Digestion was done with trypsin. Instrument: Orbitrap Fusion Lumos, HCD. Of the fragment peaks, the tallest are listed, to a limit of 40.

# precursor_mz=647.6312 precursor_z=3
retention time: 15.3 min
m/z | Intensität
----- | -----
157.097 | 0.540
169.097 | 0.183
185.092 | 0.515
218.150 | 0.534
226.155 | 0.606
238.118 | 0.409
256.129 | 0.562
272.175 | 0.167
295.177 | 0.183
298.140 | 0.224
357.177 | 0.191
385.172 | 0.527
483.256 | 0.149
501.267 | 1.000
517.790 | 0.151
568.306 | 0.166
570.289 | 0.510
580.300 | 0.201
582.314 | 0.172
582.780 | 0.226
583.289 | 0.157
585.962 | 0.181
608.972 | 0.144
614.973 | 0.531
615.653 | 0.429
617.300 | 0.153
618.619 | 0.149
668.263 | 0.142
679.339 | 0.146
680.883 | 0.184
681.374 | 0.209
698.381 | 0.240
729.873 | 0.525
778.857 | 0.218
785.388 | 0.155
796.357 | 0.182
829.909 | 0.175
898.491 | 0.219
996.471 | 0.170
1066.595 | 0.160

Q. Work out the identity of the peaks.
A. y(2) +AK = 218.15, y(5) +PGE = 501.27, y(6) +S[+79.9663] = 668.26, y(7) +K = 796.36, y(9) +TV = 996.47, y(11)(2+) +PA = 582.78, y(14)(2+) +PKS[+79.9663] = 778.86, y(17)(3+) +PAE = 618.62, b(2) +SP = 185.09, b(3) +A = 256.13, b(4) +E = 385.17, y(5)-H2O = 483.26, y(6)-H3PO4 = 570.29, y(7)-H3PO4 = 698.38, y(9)-H3PO4 = 898.49, y(11)-H3PO4 = 1066.60, y(12)-H3PO4(2+) = 617.30, y(14)-H3PO4(2+) = 729.87, y(16)-H3PO4(2+) = 829.91, b(3)-H2O = 238.12, b(7)-H3PO4 = 679.34, a(2) = 157.10, a(4) = 357.18, precursor-H3PO4(3+) = 614.97, PA internal = 169.10, PK internal = 226.16, PAE internal = 298.14

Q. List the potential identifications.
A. SPAEPKS[+79.9663]PATVKS[+79.9663]PGEAK [0.99]